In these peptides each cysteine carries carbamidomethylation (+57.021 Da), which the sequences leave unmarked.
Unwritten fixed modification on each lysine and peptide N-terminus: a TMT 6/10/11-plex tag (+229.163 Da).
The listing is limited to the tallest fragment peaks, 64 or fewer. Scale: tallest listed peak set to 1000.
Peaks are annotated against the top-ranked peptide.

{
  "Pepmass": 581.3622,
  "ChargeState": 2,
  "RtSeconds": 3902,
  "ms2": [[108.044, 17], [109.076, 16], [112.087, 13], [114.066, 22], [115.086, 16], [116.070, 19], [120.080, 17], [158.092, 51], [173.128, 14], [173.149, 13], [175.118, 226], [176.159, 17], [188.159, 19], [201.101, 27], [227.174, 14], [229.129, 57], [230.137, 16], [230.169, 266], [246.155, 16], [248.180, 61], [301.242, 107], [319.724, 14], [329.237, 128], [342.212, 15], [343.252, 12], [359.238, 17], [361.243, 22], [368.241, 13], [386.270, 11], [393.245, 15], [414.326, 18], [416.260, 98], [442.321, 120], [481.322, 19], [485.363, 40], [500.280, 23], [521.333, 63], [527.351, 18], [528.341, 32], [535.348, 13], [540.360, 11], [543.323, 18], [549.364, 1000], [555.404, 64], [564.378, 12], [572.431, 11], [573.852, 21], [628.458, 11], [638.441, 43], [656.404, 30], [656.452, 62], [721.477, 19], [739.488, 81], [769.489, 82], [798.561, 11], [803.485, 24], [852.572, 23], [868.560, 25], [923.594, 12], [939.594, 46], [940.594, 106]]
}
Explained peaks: 549.364 p-CH4SO^2, 230.169 intact tag, 175.118 y(1), 329.237 b(1), 442.321 b(2), 301.242 a(1), 769.489 y(7)-CH4SO, 739.488 b(5)-CH4SO, 555.404 b(3), 656.452 b(4), 229.129 y(2)-NH3, 158.092 y(1)-NH3, 638.441 b(4)-H2O, 656.404 y(6)-CH4SO, 803.485 b(5), 852.572 b(6)-CH4SO, 414.326 a(2), 543.323 y(5)-CH4SO, 359.238 y(3), 246.155 y(2), 342.212 y(3)-NH3, 112.087 Imm-R-NH3, 628.458 a(4)
Top candidate: VLLTM[Oxidation]IAR (prob. 99%)
PTMs: oxidation on M5
Calculated monoisotopic mass: 1160.7154 Da
Bond coverage: 7 of 7
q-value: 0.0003
From protein: Vesicle-trafficking protein SEC22b (Sec22b, O08547)
Taxon: Mus musculus
Neutral mass: 1160.710 Da
Order not shown by the fragments: none

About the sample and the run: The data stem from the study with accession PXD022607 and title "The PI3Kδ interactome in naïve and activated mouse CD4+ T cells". The origin of the sample is Mus musculus. Enzyme: trypsin. Mass spectrometer Q Exactive Plus, fragmentation HCD.